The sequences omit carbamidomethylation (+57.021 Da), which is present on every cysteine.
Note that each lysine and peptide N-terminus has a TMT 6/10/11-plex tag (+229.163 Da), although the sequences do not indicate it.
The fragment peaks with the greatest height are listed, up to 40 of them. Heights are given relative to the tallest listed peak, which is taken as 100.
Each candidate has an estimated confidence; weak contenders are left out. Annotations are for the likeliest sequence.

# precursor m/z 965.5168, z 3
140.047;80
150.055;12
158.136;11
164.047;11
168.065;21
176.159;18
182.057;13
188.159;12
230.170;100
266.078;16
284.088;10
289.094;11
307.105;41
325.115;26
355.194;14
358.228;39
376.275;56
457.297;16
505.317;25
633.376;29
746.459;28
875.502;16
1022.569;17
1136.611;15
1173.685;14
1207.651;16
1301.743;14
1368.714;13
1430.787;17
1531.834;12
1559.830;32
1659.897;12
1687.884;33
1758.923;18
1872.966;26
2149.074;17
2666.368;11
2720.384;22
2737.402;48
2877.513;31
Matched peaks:
376.275  y(1)+
505.317  y(2)+
633.376  y(3)+
746.459  y(4)+
875.502  y(5)+
1022.569  y(6)+
1136.611  y(7)+
1207.651  y(8)+
358.228  b(1)+
457.297  b(2)+
1173.685  b(6)+
1301.743  b(7)+
1430.787  b(8)+
1559.830  b(9)+
1687.884  b(10)+
1758.923  b(11)+
1872.966  b(12)+
2149.074  b(14)+
1531.834  a(9)+
1659.897  a(10)+
230.170  whole tag
Proposed peptide: QVTEKEQEEQANFELQEK [very strong, 99%]
Mods: only the fixed ones
Monoisotopic mass: 2893.5278 Da
Cleavages seen: 14 of 17

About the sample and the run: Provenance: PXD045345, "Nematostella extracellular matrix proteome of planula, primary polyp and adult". Taxon: Nematostella vectensis. Sample conditions: material: decellularized mesoglea (extracellular matrix). Proteins were proteolysed with trypsin. The data come from Q Exactive.